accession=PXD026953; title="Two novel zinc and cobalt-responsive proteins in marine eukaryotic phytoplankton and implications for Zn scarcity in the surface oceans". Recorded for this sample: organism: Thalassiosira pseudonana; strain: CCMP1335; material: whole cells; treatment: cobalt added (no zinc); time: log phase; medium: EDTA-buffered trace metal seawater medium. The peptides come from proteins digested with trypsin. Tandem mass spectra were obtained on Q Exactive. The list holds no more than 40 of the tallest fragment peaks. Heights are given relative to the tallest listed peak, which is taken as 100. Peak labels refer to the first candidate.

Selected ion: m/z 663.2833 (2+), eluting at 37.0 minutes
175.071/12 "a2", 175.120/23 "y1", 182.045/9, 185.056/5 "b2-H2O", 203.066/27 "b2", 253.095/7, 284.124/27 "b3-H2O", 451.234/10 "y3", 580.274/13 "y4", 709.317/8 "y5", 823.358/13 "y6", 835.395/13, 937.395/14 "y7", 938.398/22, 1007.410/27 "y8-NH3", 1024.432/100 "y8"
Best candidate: DSVSNNEEFER, very strong
Molecular formula: C53H80N16O24 | Mass error: -0.8 ppm | Share of listed intensity explained: 85% | Bonds covered: 8 of 10 | Order taken from the database: D1-S2, F9-E10